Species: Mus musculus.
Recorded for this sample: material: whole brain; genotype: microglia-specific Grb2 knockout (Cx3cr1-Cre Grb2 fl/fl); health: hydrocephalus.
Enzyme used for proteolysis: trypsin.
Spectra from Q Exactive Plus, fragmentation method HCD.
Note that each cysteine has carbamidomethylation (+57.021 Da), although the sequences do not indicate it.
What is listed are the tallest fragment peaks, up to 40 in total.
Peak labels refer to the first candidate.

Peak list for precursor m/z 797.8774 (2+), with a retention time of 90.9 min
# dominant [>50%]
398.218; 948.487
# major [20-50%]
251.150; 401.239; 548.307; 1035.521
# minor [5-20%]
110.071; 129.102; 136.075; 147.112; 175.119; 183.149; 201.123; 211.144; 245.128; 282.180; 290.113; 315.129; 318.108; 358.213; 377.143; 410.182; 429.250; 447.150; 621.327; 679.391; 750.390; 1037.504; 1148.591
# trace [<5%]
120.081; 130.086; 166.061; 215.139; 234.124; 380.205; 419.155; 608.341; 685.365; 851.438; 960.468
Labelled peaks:
y1+ +R	175.119
y7+	750.390
y8+ +T	851.438
y9+ +P	948.487
y10+ +S	1035.521
y11+ +L	1148.591
b3+ +N(-nh3)GY	318.108
b4+ +E	447.150
a3+	290.113
a4+	419.155
Imm-F	120.081
Imm-Y	136.075
Match: N(-nh3)GYELSPTAAANFTR
Match probability: 0.70
Precursor neutral mass: 1593.740 Da